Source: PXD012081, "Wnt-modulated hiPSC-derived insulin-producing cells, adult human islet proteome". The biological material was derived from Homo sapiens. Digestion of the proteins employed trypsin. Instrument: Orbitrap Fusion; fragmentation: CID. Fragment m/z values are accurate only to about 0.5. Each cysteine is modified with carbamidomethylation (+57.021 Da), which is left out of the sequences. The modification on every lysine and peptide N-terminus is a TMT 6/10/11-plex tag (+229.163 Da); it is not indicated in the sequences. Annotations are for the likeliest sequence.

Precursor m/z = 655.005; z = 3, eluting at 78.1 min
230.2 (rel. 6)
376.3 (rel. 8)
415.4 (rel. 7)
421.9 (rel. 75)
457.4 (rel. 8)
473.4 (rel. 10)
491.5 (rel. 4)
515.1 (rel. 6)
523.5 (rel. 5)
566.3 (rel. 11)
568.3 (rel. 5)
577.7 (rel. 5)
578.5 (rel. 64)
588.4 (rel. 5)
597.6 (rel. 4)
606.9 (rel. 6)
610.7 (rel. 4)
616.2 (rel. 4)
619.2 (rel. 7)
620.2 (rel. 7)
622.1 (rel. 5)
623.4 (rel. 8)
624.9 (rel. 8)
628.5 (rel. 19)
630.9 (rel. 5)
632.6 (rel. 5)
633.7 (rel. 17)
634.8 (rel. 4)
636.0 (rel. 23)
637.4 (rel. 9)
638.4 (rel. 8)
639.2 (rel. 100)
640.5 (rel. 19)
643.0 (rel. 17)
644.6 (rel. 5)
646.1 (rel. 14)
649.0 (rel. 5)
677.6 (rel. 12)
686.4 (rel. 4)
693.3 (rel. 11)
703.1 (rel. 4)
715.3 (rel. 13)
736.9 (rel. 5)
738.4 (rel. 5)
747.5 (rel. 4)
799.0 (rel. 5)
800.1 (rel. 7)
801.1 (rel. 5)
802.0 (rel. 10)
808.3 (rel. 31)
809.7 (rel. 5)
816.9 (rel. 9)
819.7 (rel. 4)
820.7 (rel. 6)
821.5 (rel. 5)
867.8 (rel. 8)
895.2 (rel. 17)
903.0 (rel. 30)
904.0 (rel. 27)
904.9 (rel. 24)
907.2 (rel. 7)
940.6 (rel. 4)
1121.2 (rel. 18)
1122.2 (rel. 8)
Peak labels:
421.9: y4++
578.5: y7++
808.3: b5
636.0: y8++
895.2: b11++
633.7: b9-H2O++
643.0: b9++
693.3: b4 or y9++
473.4: b2-H2O
816.9: y11++
736.9: y10++
Candidate sequences:
1. TCSDDVVDYFKR - near certain, 99%
Elemental formula: C80[13C]8H137N19[15N]2O27S
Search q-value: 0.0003
Organism: Homo sapiens
Observed mass: 1961.993 Da